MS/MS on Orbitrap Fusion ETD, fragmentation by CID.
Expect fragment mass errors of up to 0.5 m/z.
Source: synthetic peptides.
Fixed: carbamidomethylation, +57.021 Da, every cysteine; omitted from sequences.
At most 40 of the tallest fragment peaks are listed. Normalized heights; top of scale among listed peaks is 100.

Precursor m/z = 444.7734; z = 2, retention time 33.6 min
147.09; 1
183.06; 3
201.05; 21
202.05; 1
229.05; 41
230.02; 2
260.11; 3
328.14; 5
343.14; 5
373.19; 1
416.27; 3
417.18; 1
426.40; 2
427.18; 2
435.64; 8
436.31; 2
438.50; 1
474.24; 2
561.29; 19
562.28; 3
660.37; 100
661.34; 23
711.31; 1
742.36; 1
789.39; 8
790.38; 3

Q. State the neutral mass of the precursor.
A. Using (m/z − 1.00728) × 2, the mass is 887.532 Da.

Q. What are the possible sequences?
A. VEVSTLLK
Reliability: near certain, 99%

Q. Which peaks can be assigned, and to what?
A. [(147.09, "y1"), (260.11, "y2"), (373.19, "y3"), (561.29, "y5"), (660.37, "y6"), (789.39, "y7"), (229.05, "b2"), (328.14, "b3"), (742.36, "b7"), (201.05, "a2"), (435.64, "precursor-H2O^2"), (562.28, "y5 isotope"), (661.34, "y6 isotope"), (790.38, "y7 isotope")]